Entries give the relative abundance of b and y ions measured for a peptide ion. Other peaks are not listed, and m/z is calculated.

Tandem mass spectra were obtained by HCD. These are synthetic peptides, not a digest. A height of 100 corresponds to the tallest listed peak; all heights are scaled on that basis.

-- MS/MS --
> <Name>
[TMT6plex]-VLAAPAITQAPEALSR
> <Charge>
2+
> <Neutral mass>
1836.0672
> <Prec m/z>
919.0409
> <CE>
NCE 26
    Product m/z  norm. int. [%]             Ion
===============================================
        175.119               5              y1
        262.151               3              y2
        329.239              45              b1
        375.235               2              y3
        442.323              34              b2
        446.272              11              y4
        513.360              48              b3
        584.397             100              b4
        627.346               4           y12++
        662.865               2           y13++
        672.367              10              y6
        743.405               5              y7
        752.487               5              b6
        865.571               9              b7
        871.463               3              y8
        966.619               2              b8
        972.511               9              y9
       1085.595               2             y10
       1094.677               3              b9
       1156.632               2             y11
       1165.714               6             b10
       1253.685              50             y12
       1324.722              15             y13
       1395.759              12             y14
       1508.843              14             y15

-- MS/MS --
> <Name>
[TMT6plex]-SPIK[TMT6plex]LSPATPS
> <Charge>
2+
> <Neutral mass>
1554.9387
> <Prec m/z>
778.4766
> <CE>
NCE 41
    Product m/z  norm. int. [%]             Ion
===============================================
        203.103              98              y2
        304.150              14              y3
        317.202              82              b1
        414.255               4              b2
        472.240               2              y5
        499.344              80            b5++
        527.339              26              b3
        542.860             100            b6++
        591.387               9            b7++
        626.905              35            b8++
        677.429               6            b9++
        884.597              27              b4
        997.681              12              b5
       1029.614               1              y8
       1084.713              10              b6
       1181.766               1              b7
       1239.751               2             y10
       1252.803               3              b8

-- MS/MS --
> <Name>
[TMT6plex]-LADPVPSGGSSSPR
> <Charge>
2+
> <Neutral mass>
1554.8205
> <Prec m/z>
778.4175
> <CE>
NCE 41
    Product m/z  norm. int. [%]             Ion
===============================================
        175.119               9              y1
        272.172              14              y2
        324.159               2            y7++
        343.254              34              b1
        359.204               4              y3
        414.291              20              b2
        446.236               3              y4
        529.318              83              b3
        533.268               1              y5
        590.289               3              y6
        626.371              12              b4
        647.311               4              y7
        725.440              16              b5
        734.343               3              y8
        831.396              23              y9
        930.464               3             y10
       1027.517             100             y11
       1142.544               2             y12
       1213.581               2             y13

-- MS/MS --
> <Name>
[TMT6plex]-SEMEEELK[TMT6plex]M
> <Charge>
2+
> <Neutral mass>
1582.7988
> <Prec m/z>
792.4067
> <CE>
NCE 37
    Product m/z  norm. int. [%]             Ion
===============================================
        317.202              23              b1
        446.245              45              b2
        507.316              41              y2
        577.285              24              b3
        620.400              34              y3
        706.328              42              b4
        717.881              31            b8++
        749.443              21              y4
        835.370              52              b5
        878.485              25              y5
        964.413             100              b6
       1007.528              19              y6
       1077.497              54              b7
       1138.569              24              y7
       1267.611              13              y8

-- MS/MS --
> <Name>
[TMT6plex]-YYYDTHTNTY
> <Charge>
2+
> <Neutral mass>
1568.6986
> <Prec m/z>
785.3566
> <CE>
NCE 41
    Product m/z  norm. int. [%]             Ion
===============================================
        182.081               3              y1
        283.129               3              y2
        393.234              24              b1
        536.750               2            b6++
        556.297              28              b2
        587.274               1            b7++
        719.360              14              b3
        834.387             100              b4
        935.435              29              b5

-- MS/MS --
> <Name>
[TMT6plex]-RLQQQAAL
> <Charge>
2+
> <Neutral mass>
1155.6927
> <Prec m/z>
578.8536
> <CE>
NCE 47
    Product m/z  norm. int. [%]             Ion
===============================================
        132.102              43              y1
        203.139              24              y2
        378.240              59            b4++
        386.271              31              b1
        442.269             100            b5++
        477.788              16            b6++
        499.355              39              b2
        513.306               3            b7++
        627.414              35              b3
        755.473              33              b4
        883.531              15              b5
        954.568               4              b6

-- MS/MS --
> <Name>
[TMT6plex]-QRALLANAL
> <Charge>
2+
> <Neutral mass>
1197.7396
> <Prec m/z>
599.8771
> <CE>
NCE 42
    Product m/z  norm. int. [%]             Ion
===============================================
        132.102              25              y1
        203.139              21              y2
        317.182               2              y3
        349.729              29            b4++
        358.229               9              b1
        406.271              41            b5++
        441.790              45            b6++
        498.811             100            b7++
        514.330               6              b2
        534.330              10            b8++
        585.367               4              b3
        698.451              11              b4
        811.535              12              b5
        841.525               3              y8
        882.572              12              b6
        996.615              11              b7

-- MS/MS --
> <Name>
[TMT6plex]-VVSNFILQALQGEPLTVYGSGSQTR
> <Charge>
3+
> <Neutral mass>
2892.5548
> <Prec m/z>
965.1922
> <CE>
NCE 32
    Product m/z  norm. int. [%]             Ion
===============================================
        175.119               7              y1
        276.167               4              y2
        329.239               3              b1
        404.225               4              y3
        428.307               5              b2
        548.279               8              y5
        629.382              16              b4
        633.328              13           y12++
        635.311               6              y6
        692.332              30              y7
        776.450              65              b5
        855.396              48              y8
        889.534              75              b6
        954.464              18              y9
       1002.619              41              b7
       1055.512              22             y10
       1130.677              24              b8
       1168.596               7             y11
       1201.714              25              b9
       1265.648             100             y12
       1314.798              12             b10
       1394.691              10             y13
       1451.713              42             y14
       1579.771              11             y15
       1628.921              13             b13
       1763.892               3             y17

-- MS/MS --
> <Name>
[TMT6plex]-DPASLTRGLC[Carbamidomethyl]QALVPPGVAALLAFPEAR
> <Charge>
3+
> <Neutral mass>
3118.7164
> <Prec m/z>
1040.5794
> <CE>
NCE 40
    Product m/z  norm. int. [%]             Ion
===============================================
        175.119              18              y1
        246.156              28              y2
        345.197              69              b1
        375.199               1              y3
        442.250               2              b2
        472.251              17              y4
        485.780               4            b7++
        494.285               2            y9++
        513.287               6              b3
        570.832               2            b9++
        600.319               4              b4
        619.320              11              y5
        650.848               5           b10++
        656.375               4           y13++
        690.357              20              y6
        704.901              31           y14++
        713.403               6              b5
        714.877              40           b11++
        750.396             100           b12++
        803.441              23              y7
        806.938              88           b13++
        814.451               5              b6
        856.472              53           b14++
        904.998               3           b15++
        916.525              16              y8
        953.525               4           b16++
        970.552               2              b7
        982.035               3           b17++
        987.562              19              y9
       1058.599              26             y10
       1067.088               1           b19++
       1102.607               3           b20++
       1153.644               1           y22++
       1157.668               6             y11
       1159.149               1           b21++
       1214.689              20             y12
       1215.691               9           b22++
       1260.710               1           y24++
       1300.688               2             b10
       1304.226               1           y25++
       1311.742              46             y13
       1339.744              45           y26++
       1388.271              38           y27++
       1408.795              91             y14
       1428.747               3             b11
       1499.784               3             b12
       1507.863               7             y15
       1612.868               4             b13
       1620.947               3             y16
       1691.984               2             y17
       1711.936               8             b14

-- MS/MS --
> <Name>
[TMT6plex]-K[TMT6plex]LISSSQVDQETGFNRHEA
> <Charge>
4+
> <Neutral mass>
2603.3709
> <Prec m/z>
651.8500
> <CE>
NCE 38
    Product m/z  norm. int. [%]             Ion
===============================================
        294.218              10            b1++
        350.760              14            b2++
        356.156               6              y3
        407.302              22            b3++
        450.818              16            b4++
        466.223               8            y8++
        494.334              30            b5++
        512.258               5              y4
        537.850              50            b6++
        587.428               6              b1
        601.879             100            b7++
        626.300               7              y5
        651.413              21            b8++
        708.927              63            b9++
        772.956              11           b10++
        830.390              27              y7
        837.477               4           b11++
        931.438              32              y8
       1060.481               9              y9
       1074.692               3              b6
       1303.566               4             y11